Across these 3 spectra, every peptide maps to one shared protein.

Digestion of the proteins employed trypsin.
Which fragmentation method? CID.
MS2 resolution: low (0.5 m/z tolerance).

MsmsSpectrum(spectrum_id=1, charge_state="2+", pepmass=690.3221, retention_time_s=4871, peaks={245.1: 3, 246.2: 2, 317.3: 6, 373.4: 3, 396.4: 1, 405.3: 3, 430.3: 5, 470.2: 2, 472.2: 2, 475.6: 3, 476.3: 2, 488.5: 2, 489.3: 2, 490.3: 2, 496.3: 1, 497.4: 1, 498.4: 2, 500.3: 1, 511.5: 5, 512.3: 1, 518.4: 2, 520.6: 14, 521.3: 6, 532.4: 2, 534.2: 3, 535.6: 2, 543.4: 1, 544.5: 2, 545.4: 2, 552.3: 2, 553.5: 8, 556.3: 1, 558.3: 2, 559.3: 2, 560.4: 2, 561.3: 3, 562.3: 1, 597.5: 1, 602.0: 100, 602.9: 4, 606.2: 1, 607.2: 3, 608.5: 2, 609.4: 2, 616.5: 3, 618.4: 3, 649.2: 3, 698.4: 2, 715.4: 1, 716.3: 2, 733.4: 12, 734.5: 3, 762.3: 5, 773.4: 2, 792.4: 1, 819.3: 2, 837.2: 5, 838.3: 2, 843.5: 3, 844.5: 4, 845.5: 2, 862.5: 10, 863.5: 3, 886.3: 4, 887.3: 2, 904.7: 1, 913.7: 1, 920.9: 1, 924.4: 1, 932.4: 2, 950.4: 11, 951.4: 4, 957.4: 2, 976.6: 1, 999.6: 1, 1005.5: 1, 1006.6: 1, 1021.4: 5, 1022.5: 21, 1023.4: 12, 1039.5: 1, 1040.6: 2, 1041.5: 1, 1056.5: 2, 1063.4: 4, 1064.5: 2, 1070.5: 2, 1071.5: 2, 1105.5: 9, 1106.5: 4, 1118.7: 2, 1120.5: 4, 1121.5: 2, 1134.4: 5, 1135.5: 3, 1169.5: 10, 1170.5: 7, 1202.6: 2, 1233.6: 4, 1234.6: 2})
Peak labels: y2 +VK at 246.2, y3 +A at 317.3, y4 +I at 430.3, y5 +M at 561.3, y6 +G at 618.4, y7 +D at 733.4, y8 +E at 862.5, y9 +C[Carbamidomethyl] at 1022.5, y10 +M[Oxidation] at 1169.5, b6 at 762.3, b8 +GM at 950.4, b9 +I at 1063.4, b10 +A at 1134.4, b11 +V at 1233.6, y8-H2O at 844.5, a4 at 490.3, y5 iso1 at 562.3, y7 iso1 at 734.5, y8-H2O iso1 at 845.5, y8 iso1 at 863.5, b8 iso1 at 951.4, y9 iso1 at 1023.4, b9 iso1 at 1064.5, b10 iso1 at 1135.5, y10 iso1 at 1170.5, b11 iso1 at 1234.6
ID: IPM[Oxidation]C[Carbamidomethyl]EDGMIAVK
Est. probability: 99%

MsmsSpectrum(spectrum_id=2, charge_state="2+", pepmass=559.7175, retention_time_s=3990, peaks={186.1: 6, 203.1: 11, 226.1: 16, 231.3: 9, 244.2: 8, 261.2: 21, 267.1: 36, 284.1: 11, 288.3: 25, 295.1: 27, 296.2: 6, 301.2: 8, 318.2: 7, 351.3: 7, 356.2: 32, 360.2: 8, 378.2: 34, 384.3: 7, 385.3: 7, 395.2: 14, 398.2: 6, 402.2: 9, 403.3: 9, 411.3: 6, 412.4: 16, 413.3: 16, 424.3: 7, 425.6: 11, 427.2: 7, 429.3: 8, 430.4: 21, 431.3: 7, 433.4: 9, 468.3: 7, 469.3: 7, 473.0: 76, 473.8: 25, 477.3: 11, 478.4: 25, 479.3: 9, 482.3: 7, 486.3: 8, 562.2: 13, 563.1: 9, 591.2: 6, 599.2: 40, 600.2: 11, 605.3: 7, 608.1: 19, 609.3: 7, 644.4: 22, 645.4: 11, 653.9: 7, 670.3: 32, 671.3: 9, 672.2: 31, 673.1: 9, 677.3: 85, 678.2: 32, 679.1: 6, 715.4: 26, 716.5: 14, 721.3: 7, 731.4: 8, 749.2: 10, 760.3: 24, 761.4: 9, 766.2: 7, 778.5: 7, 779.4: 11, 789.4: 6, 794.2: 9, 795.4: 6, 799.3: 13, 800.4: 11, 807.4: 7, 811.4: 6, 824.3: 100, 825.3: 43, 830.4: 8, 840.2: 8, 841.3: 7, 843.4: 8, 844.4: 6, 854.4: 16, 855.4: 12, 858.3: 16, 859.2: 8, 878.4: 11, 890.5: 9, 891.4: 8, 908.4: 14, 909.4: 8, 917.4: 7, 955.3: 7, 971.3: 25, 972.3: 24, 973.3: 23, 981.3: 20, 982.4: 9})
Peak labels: y2 +NK at 261.2, y4 +DW at 562.2, y5 +D at 677.3, y6 +M[Oxidation] at 824.3, y7 +F at 971.3, y7++ at 486.3, b2 +M[Oxidation]F at 295.1, b5 +M[Oxidation]DD at 672.2, b6 +W at 858.3, y3-H2O at 429.3, y6-NH3 at 807.4, b3-H2O at 424.3, b6-H2O at 840.2, b7-NH3 at 955.3, a2 at 267.1, b5 iso1 at 673.1, y5 iso1 at 678.2, y6 iso1 at 825.3, b6 iso1 at 859.2
ID: M[Oxidation]FM[Oxidation]DDWNK
Est. probability: 99%

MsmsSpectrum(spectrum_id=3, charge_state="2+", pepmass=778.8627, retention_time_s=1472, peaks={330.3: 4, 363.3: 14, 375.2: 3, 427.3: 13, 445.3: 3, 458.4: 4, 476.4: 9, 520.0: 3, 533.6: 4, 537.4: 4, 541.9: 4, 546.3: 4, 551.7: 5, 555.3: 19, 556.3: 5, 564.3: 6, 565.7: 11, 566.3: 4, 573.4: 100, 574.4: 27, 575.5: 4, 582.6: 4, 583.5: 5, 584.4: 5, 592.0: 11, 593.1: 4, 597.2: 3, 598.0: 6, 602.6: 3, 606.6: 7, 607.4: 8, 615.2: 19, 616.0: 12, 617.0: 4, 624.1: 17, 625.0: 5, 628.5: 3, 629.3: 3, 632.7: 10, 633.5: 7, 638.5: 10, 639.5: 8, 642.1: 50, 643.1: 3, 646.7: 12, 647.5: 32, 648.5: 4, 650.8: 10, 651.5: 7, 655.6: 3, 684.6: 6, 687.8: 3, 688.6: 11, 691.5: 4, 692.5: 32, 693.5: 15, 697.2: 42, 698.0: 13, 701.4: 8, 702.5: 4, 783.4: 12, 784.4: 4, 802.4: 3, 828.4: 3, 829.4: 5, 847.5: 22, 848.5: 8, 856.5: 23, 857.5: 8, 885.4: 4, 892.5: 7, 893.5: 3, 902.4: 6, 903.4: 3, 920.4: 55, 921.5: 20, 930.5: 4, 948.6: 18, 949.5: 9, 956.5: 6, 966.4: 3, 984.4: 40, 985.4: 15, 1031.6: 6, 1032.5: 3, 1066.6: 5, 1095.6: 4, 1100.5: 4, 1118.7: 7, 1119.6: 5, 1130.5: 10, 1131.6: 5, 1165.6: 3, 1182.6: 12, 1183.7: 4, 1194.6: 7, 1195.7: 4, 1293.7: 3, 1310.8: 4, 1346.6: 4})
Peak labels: y3 +TDK at 363.3, y4 +L at 476.4, y5 +P at 573.4, y7 +HH at 847.5, y8 +T at 948.6, y9 +M[Oxidation] at 1095.6, y10 +S at 1182.6, y10++ at 592.0, y11 +Q at 1310.8, b3 +VM[Oxidation]Q at 375.2, b8 at 984.4, b10 +PL at 1194.6, y5-H2O at 555.3, y8-H2O at 930.5, y10-NH3 at 1165.6, y11-NH3 at 1293.7, b4-NH3 at 445.3, b8-H2O at 966.4, a8 at 956.5, y5 iso1 at 574.4, y7 iso1 at 848.5, y8 iso1 at 949.5, b8 iso1 at 985.4, y10 iso1 at 1183.7, b10 iso1 at 1195.7
ID: VM[Oxidation]QSM[Oxidation]THHPLTDK
Est. probability: 99%

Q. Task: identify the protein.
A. Probable transaldolase (tal, Q6MRM6, Bdellovibrio bacteriovorus).

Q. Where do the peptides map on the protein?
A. IPMCEDGMIAVK (84-95), VMQSMTHHPLTDK (188-200), MFMDDWNK (204-211).

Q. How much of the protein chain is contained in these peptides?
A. Residue count: 33 covered of 215 total (15%).